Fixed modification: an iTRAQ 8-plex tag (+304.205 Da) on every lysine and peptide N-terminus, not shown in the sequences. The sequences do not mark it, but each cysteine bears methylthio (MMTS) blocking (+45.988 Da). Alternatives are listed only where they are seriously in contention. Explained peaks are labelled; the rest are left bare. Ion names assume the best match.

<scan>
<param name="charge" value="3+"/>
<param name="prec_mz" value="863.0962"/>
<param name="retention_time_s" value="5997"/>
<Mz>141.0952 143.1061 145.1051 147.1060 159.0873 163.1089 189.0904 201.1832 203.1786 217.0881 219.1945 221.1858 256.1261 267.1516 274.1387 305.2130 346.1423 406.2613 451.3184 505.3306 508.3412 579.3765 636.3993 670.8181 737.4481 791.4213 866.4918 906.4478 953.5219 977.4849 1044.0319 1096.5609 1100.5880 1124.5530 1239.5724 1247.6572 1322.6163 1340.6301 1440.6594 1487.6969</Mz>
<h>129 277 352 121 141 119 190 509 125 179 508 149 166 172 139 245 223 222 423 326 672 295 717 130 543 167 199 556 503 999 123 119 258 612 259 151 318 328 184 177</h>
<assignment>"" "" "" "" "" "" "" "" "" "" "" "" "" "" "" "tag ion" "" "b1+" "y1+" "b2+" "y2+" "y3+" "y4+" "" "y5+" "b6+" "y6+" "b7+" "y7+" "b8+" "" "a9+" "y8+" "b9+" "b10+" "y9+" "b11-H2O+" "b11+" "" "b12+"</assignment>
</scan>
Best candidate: TVGGGDDAFN[Deamidated]TFFSETGAGK (prob. 0.98)
Calculated monoisotopic mass: 2586.2699 Da | Share of listed intensity explained: 67% | Backbone bonds with an ion: 16 of 19 | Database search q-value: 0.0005

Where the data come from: Species listed for the study: Lupinus albus and Lupinus mutabilis. Recorded for this sample: material: embryonic axes; time: 96 h in vitro culture; medium: Heller medium. Digest: trypsin. MS instrument: Q Exactive.